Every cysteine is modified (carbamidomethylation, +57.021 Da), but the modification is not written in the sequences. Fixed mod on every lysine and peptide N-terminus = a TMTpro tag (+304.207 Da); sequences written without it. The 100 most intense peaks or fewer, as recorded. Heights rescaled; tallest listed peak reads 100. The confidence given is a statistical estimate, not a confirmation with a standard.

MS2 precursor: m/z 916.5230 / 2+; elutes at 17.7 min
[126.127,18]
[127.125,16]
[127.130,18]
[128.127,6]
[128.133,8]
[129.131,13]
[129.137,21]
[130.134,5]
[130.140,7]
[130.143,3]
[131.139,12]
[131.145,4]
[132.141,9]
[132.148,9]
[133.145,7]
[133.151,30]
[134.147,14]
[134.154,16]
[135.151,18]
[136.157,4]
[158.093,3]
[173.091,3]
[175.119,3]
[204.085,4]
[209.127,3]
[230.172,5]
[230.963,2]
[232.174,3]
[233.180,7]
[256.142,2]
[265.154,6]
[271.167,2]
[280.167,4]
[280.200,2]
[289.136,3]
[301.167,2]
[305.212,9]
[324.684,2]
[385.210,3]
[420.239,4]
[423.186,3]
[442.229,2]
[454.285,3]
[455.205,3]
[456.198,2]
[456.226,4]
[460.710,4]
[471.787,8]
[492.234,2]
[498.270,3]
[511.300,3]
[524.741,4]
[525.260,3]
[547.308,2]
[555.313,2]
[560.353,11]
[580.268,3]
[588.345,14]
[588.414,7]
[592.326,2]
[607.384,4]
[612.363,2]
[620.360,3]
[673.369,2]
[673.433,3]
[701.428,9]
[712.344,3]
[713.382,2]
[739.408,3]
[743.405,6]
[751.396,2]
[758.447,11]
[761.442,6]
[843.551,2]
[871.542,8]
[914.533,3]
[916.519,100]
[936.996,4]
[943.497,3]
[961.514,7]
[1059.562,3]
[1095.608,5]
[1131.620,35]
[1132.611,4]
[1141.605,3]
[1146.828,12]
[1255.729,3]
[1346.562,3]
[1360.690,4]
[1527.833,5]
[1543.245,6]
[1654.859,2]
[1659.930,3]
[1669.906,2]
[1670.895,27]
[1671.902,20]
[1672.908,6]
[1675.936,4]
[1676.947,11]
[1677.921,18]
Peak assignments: 175.119 y1 +R | 761.442 y7 | 961.514 y9 +AE | 1131.620 y11 +GL | 588.345 b2 +PW | 701.428 b3 +I | 758.447 b4 +G | 871.542 b5 +L | 1255.729 b9 | 158.093 y1-NH3 | 289.136 y2-NH3 | 673.369 y6-NH3 | 943.497 y9-H2O | 560.353 a2 | 673.433 a3 | 385.210 internal LAEA | 305.212 intact tag | 126.127 reporter | 127.125 reporter | 127.130 reporter | 128.127 reporter | 128.133 reporter | 129.131 reporter | 129.137 reporter | 130.134 reporter | 130.140 reporter | 130.143 reporter | 131.139 reporter | 131.145 reporter | 132.141 reporter | 132.148 reporter | 133.145 reporter | 133.151 reporter | 134.147 reporter | 134.154 reporter | 135.151 reporter
Proposed peptide: PWIGLAEALGTLMR
ID confidence: 0.99
Modified residues: only the fixed ones; Calculated monoisotopic mass: 1831.0351 Da; Error: -2.0 ppm; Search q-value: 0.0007; Protein match: D-3-phosphoglycerate dehydrogenase (PHGDH, O43175); Location: 331-344; Order not fixed by the main ion series: P1-W2, A6-E7, A8-L9, G10-M13

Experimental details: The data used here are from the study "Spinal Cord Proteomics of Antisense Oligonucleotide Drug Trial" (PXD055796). Material from Homo sapiens was analysed. Experimental condition: run type: fraction series; material: spinal cord tissue; extract: high-pH reversed-phase peptide fraction; fraction: 62. Proteins were proteolysed with trypsin. The fragmentation method was HCD, and the measurements were made on Orbitrap Astral.